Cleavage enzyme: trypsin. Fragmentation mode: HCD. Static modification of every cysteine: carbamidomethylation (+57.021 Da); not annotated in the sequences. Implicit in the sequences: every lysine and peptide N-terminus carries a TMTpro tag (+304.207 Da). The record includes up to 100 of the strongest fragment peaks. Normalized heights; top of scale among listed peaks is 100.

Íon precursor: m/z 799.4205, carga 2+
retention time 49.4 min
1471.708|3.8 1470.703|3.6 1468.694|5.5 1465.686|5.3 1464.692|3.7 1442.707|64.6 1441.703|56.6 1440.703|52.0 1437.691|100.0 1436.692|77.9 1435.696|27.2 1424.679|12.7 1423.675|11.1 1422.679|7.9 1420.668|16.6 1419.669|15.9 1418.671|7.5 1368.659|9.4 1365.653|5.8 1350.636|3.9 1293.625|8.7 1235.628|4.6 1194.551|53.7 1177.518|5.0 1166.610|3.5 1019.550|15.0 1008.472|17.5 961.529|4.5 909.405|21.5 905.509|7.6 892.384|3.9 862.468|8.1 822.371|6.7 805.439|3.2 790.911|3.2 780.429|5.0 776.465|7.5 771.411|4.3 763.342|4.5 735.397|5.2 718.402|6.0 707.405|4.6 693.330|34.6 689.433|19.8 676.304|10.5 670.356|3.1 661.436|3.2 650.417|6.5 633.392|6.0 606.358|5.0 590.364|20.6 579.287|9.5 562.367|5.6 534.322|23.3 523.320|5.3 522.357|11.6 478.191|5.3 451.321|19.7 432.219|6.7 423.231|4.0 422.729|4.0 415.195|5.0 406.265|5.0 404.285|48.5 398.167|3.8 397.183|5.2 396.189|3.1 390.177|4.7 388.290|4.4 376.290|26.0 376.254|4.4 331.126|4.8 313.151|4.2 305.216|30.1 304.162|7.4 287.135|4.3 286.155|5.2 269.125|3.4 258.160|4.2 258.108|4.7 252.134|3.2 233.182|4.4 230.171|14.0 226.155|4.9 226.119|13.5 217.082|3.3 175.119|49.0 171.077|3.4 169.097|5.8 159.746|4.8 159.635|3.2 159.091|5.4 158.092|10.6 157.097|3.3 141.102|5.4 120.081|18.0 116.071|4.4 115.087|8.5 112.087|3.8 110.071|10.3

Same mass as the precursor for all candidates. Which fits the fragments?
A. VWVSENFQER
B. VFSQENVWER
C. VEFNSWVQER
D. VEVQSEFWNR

Answer: A

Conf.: high
Ions assigned:
112.087 → Imm-R-NH3
120.081 → Imm-F
158.092 → y1-NH3
159.091 → Imm-W
175.119 → y1
286.155 → y2-H2O
287.135 → y2-NH3
304.162 → y2
305.216 → intact tag
331.126 → internal SEN
376.290 → a1
390.177 → internal NFQ
404.285 → b1
415.195 → y3-NH3
432.219 → y3
478.191 → internal SENF
562.367 → a2
579.287 → y4
590.364 → b2
661.436 → a3
676.304 → y5-NH3
689.433 → b3
693.330 → y5
776.465 → b4
790.911 → parent-NH3^2+
822.371 → y6
892.384 → y7-NH3
905.509 → b5
909.405 → y7
1008.472 → y8
1019.550 → b6
1166.610 → b7
1177.518 → y9-NH3
1194.551 → y9